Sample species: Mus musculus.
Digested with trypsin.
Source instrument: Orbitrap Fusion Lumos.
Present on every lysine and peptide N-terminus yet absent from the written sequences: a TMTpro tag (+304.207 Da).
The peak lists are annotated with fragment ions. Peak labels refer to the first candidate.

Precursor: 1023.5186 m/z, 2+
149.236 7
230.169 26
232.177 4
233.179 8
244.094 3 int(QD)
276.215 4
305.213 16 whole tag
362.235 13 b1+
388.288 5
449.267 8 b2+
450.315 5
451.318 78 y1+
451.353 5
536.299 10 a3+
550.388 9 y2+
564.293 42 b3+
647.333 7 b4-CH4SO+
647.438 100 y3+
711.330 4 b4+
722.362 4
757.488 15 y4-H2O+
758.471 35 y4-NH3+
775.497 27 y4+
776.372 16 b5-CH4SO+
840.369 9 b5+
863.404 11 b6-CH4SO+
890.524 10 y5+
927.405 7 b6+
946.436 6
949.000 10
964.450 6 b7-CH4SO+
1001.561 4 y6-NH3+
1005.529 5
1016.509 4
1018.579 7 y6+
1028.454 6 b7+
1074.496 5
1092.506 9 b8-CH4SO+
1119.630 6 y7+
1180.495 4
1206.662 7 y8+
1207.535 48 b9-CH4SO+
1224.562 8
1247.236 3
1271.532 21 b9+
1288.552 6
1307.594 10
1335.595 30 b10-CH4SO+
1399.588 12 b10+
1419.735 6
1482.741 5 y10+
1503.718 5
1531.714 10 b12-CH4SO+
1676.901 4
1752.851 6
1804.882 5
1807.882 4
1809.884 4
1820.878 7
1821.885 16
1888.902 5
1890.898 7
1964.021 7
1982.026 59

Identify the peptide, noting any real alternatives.
GSDM(+15.99)ESTQDQPVK (very strong)

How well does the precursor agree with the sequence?
A theoretical m/z of 1023.5189 puts the error at -0.3 ppm.